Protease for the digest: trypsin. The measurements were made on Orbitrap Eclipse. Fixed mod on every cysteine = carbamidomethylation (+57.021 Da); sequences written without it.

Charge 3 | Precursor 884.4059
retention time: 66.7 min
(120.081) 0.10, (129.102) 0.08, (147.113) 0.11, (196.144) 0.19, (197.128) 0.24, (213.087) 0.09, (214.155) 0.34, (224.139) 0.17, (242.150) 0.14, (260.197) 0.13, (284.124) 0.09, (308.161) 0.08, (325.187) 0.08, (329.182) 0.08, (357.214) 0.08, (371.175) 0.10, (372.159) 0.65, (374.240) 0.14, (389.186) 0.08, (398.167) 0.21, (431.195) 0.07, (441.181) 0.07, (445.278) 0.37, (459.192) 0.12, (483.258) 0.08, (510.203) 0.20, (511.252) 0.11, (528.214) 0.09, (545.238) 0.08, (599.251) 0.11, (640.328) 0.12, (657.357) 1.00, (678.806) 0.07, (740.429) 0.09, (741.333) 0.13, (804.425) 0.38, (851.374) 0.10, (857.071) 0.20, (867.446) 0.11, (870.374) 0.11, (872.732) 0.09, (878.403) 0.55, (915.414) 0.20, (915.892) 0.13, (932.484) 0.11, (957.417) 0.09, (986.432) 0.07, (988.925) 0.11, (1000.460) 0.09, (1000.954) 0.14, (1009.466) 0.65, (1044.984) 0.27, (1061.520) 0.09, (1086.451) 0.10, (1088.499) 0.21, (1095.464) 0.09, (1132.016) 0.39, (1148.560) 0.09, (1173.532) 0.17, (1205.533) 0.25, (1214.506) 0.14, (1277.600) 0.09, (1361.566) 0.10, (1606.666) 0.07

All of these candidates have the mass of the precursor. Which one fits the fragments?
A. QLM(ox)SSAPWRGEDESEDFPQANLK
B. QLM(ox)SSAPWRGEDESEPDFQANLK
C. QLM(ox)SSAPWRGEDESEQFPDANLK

Option C, QLM(ox)SSAPWRGEDESEQFPDANLK. Matched b and y ions per candidate: 15 for A, 15 for B and 18 for C.

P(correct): 99%
Marked peaks:
- 120.081: immonium F
- 129.102: y1-H2O
- 147.113: y1
- 213.087: int(PD)
- 214.155: a2
- 224.139: b2-H2O
- 242.150: b2
- 260.197: y2
- 284.124: int(PDA)
- 325.187: b3-CH4SO
- 329.182: y6^2+
- 357.214: y3-NH3
- 371.175: b3-H2O
- 372.159: b3-NH3
- 374.240: y3
- 389.186: b3
- 398.167: int(PDAN)
- 431.195: int(FPDA)
- 445.278: y4
- 459.192: b4-NH3
- 511.252: int(PDANL)
- 545.238: b5-H2O
- 640.328: y6-NH3
- 657.357: y6
- 678.806: b12-H2O^2+
- 741.333: int(PWRGED)
- 804.425: y7
- 878.403: p-H2O^3+
- 915.892: b16-NH3^2+
- 932.484: y8
- 988.925: b17-H2O^2+
- 1000.460: y17-H2O^2+
- 1000.954: y17-NH3^2+
- 1009.466: y17^2+
- 1044.984: y18^2+
- 1061.520: y9
- 1088.499: y19^2+
- 1095.464: b19-NH3^2+
- 1132.016: y20^2+
- 1148.560: y10
- 1173.532: y21-CH4SO^2+
- 1205.533: y21^2+
- 1277.600: y11